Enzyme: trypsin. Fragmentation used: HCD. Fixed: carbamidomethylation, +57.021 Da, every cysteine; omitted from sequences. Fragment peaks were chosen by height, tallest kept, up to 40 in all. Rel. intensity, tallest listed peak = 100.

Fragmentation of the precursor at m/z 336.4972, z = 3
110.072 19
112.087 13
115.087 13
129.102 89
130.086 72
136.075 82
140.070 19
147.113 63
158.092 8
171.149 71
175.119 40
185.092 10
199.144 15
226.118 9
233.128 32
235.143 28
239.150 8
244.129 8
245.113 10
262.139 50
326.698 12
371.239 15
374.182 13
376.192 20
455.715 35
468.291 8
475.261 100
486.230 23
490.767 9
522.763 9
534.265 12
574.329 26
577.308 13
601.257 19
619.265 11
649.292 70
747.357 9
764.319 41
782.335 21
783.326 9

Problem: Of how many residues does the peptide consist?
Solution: Residues: 8.

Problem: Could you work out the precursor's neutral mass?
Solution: Neutral mass = 3 × (m/z − 1.00728) = 1006.470 Da.

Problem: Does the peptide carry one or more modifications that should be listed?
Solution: Nope.

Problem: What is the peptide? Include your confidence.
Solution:
1) PYVRDDDK (prob. 99%)

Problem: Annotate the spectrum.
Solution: y1-H2O (129.102); imm. Y (136.075); y1-NH3 (130.086); y1 (147.113); y2 (262.139); y7++ (455.715); a2 (233.128); internal-VRDD (486.230); y6++ (374.182); imm. R-NH3 (112.087); internal-YVRD (534.265); y2-NH3 (245.113); y6 (747.357); y2-H2O (244.129)

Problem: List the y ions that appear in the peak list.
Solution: y1, y2, y6 and y7.

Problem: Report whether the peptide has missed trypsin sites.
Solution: Uncut after R4; total 1.